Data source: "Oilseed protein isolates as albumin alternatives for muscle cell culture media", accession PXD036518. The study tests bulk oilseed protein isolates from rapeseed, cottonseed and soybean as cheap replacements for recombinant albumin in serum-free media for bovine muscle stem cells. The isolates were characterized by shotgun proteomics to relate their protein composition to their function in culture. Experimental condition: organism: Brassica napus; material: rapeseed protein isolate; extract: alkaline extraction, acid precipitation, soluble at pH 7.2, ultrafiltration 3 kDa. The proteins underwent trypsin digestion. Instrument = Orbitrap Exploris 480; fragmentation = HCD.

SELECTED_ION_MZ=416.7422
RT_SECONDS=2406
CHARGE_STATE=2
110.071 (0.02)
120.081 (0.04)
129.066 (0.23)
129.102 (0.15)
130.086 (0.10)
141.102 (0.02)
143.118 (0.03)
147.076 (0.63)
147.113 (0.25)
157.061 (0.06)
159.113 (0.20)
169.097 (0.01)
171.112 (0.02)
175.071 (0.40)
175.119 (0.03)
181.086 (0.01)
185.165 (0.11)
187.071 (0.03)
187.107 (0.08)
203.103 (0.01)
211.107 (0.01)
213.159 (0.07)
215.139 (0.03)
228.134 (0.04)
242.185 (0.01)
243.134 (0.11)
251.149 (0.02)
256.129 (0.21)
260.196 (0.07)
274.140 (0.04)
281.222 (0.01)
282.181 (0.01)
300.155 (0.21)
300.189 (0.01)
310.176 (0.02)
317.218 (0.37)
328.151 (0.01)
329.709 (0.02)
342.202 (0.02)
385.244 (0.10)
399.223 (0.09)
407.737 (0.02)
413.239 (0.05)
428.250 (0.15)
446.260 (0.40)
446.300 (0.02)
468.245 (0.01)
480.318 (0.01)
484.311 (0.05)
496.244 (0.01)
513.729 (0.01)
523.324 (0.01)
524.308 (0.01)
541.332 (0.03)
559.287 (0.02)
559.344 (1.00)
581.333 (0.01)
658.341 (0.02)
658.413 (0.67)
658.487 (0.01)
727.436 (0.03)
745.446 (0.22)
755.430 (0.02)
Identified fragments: y5 (559.344), y6 (658.413), a2 (147.076), y4 (446.260), b2 (175.071), y3 (317.218), y1 (147.113), y7 (745.446), b3-H2O (256.129), LEG internal (300.155), SV-CO internal (159.113), y4-H2O (428.250), y1-H2O (129.102), LE internal (243.134), VL-CO internal (185.165), y1-NH3 (130.086), VLEG internal (399.223), SV internal (187.107), y2 (260.196), VL internal (213.159), b2-H2O (157.061), LEGL internal (413.239), b3 (274.140), y7-H2O (727.436), LE-CO internal (215.139), EG internal (187.071), GL-CO internal (143.118), y5-H2O (541.332), y6²⁺ (329.709), p-H2O²⁺ (407.737), GL internal (171.112), VLE internal (342.202), SV-H2O internal (169.097), y2-H2O (242.185), y3-NH3 (300.189)
Match: SSVLEGLK, 0.99
PTMs: none; Precursor mass error: -0.4 ppm; Bond coverage: 7 of 7; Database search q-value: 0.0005; Measured neutral mass: 831.470 Da; Order taken from the database: none